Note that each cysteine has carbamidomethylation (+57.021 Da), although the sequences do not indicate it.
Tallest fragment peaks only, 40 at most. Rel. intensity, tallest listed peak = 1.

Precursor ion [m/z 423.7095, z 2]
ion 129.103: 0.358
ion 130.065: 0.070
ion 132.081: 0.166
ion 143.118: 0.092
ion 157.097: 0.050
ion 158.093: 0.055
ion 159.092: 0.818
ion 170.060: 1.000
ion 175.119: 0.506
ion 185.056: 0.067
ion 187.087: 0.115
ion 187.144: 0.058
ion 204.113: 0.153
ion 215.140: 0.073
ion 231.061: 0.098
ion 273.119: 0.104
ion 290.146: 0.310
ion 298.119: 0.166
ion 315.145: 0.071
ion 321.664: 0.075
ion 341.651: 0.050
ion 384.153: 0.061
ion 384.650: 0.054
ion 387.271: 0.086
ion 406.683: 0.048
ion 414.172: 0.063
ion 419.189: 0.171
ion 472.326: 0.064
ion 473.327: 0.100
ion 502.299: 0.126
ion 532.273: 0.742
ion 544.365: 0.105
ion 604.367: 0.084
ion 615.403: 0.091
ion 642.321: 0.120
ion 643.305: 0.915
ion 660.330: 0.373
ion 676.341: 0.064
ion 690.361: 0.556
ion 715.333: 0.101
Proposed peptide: WGLAEDR (55%) or GWLAEDR (10%) or GWALEDR (5%)
The order of two neighbouring residues is in doubt.
Interpreted peaks (top candidate):
y1	175.119
y2	290.146
y3	419.189
y6	660.330
y1-NH3	158.093
y2-NH3	273.119
y6-H2O	642.321
y6-NH3	643.305
y6-H2O^2+	321.664
immonium W	159.092

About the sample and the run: The sample was sourced from Moorella thermoacetica ATCC 39073. Sample conditions: strain: ATCC 39073. enzyme=trypsin. Spectra were acquired by HCD fragmentation; the instrument was Orbitrap Fusion Lumos.